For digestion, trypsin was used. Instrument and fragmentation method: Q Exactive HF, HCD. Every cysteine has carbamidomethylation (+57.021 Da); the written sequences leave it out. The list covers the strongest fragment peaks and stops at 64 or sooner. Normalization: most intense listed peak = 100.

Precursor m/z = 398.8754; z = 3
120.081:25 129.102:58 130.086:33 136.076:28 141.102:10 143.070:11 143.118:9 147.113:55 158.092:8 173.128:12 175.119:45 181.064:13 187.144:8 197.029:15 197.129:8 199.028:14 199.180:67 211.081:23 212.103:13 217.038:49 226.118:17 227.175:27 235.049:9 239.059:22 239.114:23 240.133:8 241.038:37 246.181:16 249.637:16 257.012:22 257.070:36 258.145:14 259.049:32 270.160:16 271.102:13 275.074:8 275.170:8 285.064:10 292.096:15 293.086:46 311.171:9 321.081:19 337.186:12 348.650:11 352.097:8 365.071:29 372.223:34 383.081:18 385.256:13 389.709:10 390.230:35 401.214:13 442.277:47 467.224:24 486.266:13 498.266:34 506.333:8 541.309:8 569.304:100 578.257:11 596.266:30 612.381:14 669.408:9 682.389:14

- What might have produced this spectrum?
  HTLDELNPQK, 99%

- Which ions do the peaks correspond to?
  129.10 [y_1-H2O], 130.09 [y_1-NH3], 147.11 [y_1], 239.11 [b_2], 258.15 [y_2-NH3], 275.17 [y_2], 372.22 [y_3], 467.22 [b_4], 486.27 [y_4], 578.26 [b_5-H2O], 596.27 [b_5]

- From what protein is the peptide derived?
  5'-AMP-activated protein kinase catalytic subunit alpha-1 (PRKAA1, Q13131), residues 387 to 396.

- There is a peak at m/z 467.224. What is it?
  The ion observed at m/z 467.224 is b_4. It represents the first 4 residues (HTLD), charge 1+.

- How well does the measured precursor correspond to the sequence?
  Compared with the calculated m/z (398.8753), the error amounts to +0.3 ppm.

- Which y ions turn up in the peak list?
  y1, y2, y3 and y4.